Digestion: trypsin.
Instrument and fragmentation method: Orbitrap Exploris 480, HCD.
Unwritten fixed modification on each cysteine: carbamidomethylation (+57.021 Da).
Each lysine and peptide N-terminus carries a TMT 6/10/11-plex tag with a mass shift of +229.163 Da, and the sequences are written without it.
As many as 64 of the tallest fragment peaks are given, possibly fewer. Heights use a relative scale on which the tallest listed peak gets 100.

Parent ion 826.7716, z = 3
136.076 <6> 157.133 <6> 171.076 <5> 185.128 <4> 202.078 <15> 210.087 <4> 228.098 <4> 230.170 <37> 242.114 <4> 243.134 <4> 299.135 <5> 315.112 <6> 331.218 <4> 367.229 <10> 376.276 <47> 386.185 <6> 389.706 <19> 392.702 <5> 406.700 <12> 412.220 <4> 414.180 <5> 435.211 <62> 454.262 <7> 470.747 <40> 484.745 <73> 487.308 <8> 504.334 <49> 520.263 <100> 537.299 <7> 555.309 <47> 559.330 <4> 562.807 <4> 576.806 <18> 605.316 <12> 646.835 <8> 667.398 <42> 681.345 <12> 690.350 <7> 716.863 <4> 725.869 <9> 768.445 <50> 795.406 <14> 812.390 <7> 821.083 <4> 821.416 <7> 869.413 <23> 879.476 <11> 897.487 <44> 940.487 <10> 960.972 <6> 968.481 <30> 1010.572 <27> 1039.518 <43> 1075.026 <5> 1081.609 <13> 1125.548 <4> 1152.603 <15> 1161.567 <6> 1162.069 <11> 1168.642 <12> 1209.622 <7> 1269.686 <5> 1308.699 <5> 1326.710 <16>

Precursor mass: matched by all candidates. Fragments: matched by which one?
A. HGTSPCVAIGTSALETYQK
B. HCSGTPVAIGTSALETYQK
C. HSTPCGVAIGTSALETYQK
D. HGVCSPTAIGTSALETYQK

Which one? C, HSTPCGVAIGTSALETYQK.

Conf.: 0.99
Annotated peaks: 136.076 imm Y, 157.133 internal AI-CO, 185.128 internal AI, 230.170 whole tag, 243.134 internal LE, 315.112 internal PCG, 367.229 b1, 376.276 y1, 406.700 b5²⁺, 414.180 internal PCGV, 435.211 b6²⁺, 454.262 b2, 484.745 b7²⁺, 487.308 y2-NH3, 504.334 y2, 520.263 b8²⁺, 537.299 b3-H2O, 555.309 b3, 576.806 b9²⁺, 605.316 b10²⁺, 646.835 b11-H2O²⁺, 667.398 y3, 690.350 b12-H2O²⁺, 725.869 b13-H2O²⁺, 768.445 y4, 812.390 b5, 869.413 b6, 879.476 y5-H2O, 897.487 y5, 940.487 a7, 968.481 b7, 1010.572 y6, 1039.518 b8, 1081.609 y7, 1152.603 b9, 1168.642 y8, 1209.622 b10, 1269.686 y9, 1308.699 y10-H2O, 1326.710 y10